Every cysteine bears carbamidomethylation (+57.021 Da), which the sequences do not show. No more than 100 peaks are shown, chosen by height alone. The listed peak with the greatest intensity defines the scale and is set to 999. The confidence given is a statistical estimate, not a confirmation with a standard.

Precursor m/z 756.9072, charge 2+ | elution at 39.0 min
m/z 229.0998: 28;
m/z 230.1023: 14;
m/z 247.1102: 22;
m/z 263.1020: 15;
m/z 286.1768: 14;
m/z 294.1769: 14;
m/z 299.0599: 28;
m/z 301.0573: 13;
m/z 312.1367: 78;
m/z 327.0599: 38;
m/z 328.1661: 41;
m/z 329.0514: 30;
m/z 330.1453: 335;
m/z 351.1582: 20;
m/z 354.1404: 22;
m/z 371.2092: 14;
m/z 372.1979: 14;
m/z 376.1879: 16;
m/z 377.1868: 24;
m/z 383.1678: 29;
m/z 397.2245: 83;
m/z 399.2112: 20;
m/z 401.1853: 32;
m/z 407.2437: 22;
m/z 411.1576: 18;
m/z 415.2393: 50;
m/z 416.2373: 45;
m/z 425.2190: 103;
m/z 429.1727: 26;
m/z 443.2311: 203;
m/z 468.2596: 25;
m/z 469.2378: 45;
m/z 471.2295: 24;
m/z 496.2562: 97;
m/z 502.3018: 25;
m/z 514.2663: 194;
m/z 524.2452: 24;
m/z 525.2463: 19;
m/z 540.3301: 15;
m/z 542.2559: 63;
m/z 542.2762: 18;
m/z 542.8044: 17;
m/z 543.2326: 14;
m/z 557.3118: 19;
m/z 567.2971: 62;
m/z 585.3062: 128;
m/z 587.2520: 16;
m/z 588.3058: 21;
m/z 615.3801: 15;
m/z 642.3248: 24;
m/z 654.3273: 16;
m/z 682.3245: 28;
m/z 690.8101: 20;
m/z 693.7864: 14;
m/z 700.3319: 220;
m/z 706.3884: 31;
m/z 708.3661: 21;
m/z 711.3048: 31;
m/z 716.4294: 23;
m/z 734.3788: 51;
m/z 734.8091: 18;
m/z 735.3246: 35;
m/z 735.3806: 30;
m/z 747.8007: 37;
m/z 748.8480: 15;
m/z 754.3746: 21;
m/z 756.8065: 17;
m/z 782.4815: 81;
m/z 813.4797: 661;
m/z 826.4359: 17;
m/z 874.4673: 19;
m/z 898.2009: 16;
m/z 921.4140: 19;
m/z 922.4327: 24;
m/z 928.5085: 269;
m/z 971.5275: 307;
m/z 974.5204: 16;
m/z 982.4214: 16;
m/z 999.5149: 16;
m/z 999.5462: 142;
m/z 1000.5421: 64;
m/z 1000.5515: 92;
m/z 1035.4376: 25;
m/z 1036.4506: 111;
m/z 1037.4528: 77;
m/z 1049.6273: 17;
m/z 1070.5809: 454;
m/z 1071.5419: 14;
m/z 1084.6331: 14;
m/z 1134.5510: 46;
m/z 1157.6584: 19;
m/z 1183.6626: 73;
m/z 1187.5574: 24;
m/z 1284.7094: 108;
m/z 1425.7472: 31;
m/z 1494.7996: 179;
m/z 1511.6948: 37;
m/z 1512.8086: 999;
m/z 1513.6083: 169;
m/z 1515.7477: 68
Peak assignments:
- 502.3018: y4+
- 615.3801: y5+
- 716.4294: y6+
- 813.4797: y7+
- 407.2437: y7++
- 928.5085: y8+
- 999.5462: y9+
- 1070.5809: y10+
- 1183.6626: y11+
- 1284.7094: y12+
- 229.0998: b2+
- 330.1453: b3+
- 443.2311: b4+
- 514.2663: b5+
- 585.3062: b6+
- 700.3319: b7+
- 312.1367: b3-H2O+
- 425.2190: b4-H2O+
- 496.2562: b5-H2O+
- 567.2971: b6-H2O+
- 682.3245: b7-H2O+
- 415.2393: a4+
- 557.3118: a6+
- 1512.8086: p+
- 286.1768: int. TIA
- 1000.5421: y9+ 13C
- 1000.5515: y9+ 13C
Assignment: PMTIAADPTLEVVR
Reliability: almost certain
Close rivals: none
Mods: none; Molecular formula: C66H113N17O21S; Bond coverage: 9 of 13; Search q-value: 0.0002; Source protein: M61 glycyl aminopeptidase (CCNA_02622, A0A0H3CCL1); Position in protein: 577-590; Order taken from the database: P1-M2, E11-R14

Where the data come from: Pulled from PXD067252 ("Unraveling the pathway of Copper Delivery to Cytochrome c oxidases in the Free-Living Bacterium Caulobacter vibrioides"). Organism: Caulobacter vibrioides NA1000. Experimental condition: strain: NA1000; material: whole cells. Protease for the digest: trypsin. MS instrument: timsTOF Pro.